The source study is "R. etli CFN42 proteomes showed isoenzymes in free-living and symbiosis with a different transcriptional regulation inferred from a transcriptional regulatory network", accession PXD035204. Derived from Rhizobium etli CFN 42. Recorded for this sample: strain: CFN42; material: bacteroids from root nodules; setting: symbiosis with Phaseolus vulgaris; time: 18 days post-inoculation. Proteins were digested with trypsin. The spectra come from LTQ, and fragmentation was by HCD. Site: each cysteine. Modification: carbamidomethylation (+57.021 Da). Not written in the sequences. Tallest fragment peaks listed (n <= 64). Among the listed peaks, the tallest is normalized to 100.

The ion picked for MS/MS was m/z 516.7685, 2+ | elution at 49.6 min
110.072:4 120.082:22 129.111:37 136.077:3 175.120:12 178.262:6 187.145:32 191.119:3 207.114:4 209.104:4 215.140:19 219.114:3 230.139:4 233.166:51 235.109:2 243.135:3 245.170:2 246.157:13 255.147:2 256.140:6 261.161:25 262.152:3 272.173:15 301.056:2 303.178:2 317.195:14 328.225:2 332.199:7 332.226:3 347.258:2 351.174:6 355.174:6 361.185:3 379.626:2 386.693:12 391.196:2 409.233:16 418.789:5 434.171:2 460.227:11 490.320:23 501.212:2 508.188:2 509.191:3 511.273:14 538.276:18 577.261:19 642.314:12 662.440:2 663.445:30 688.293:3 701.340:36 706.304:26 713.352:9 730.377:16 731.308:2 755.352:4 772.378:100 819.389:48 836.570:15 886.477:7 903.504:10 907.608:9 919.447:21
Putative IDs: {"LFAYEHPR": "99%"}
Mods: none
Chemical formula: C49H69N13O12
Precursor error: +3.5 ppm
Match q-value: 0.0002
Protein match: Uroporphyrinogen decarboxylase (hemE, Q2K2R7)
Precursor neutral mass: 1031.522 Da
Labelled peaks:
110.07	imm H
120.08	imm F
136.08	imm Y
175.12	y1
191.12	internal FA-CO
207.11	internal AY-CO
219.11	internal FA
233.17	a2
235.11	internal AY
255.15	y2-NH3
261.16	b2
272.17	y2
332.20	b3
351.17	y5++
386.69	y6++
409.23	y3
460.23	y7++
501.21	internal AYEH
538.28	y4
701.34	y5
755.35	y6-NH3
772.38	y6
919.45	y7
Probably mixed in: TLLEGEESR (2+), giving b2 215.14, y2 262.15, b3 328.23, y3 391.20, y5 577.26, y6 706.30, y7 819.39